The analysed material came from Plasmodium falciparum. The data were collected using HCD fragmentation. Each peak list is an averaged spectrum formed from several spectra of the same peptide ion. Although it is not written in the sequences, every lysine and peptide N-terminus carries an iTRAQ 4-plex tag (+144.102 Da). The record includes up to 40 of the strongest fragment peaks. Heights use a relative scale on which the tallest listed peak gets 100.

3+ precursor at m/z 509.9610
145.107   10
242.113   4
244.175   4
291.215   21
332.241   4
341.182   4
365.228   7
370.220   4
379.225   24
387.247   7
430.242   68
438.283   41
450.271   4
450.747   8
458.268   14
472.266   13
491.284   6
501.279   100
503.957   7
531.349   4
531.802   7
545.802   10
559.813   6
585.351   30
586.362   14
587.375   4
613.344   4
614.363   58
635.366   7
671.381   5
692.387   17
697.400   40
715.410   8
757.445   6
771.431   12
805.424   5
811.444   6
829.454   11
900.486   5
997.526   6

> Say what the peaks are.
291.215,y1
438.283,y2
585.351,y3
771.431,y4
997.526,y6
635.366,y7++
531.349,b2
757.445,b4
379.225,b4++
472.266,b5++
545.802,b6++
370.220,b4-H2O++
503.957,parent-H2O+++
145.107,intact tag
586.362,y3 isotope
587.375,y3 2nd isotope

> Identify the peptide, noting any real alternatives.
NKPEWFFK (prob. 99%)

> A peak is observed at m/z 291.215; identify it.
That's y1 at m/z 291.215, in other words the last residue (K), charge 1+.